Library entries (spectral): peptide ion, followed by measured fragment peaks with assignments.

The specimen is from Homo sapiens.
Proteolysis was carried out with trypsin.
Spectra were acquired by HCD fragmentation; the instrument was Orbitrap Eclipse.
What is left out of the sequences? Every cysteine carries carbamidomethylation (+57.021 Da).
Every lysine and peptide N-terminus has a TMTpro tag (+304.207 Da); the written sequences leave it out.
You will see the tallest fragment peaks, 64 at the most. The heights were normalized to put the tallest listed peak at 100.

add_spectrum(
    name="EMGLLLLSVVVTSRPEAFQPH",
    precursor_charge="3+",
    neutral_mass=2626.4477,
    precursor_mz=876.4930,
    productMz=np.array([110.071,120.081,136.076,156.077,175.119,181.558,181.565,197.128,201.123,207.124,211.144,227.175,230.170,235.119,253.130,296.197,298.140,305.215,328.162,331.180,355.180,364.162,368.206,376.253,404.284,406.261,418.298,424.747,434.257,451.321,565.299,622.319,707.409,735.403,761.447,820.491,848.487,880.522,889.450,961.571,1015.089,1016.515,1050.603,1068.520,1074.653,1087.587,1110.141,1115.582,1124.141,1131.578,1143.676,1145.628,1169.568,1174.163,1251.610,1268.635,1273.685,1276.606,1301.684,1367.706,1386.768,1466.775,1553.804,1666.882]),
    rel_int=np.array([23,19,9,59,5,44,26,8,6,5,5,6,10,58,50,7,6,10,4,21,19,6,4,4,4,5,8,13,16,17,11,39,17,96,10,6,100,5,5,29,5,4,5,4,10,6,7,7,7,5,10,6,11,6,5,16,8,5,7,17,8,9,14,10]),
    ann=["H immonium","F immonium","","y1","","","","","int. LS","","","int. LL","","y2-H2O","y2","","int. PEA","cleaved tag","","","","y3-NH3","","","","a1","","","b1","","b2","b3","a4","b4","","a5","b5","","","b6","b16^2","","b17^2","y9","b7","","","","b18^2","","b8-H2O","","y10","","y11-NH3","y11","","","","y12","","y13","y14","y15"]
)
Chance of being right: 0.99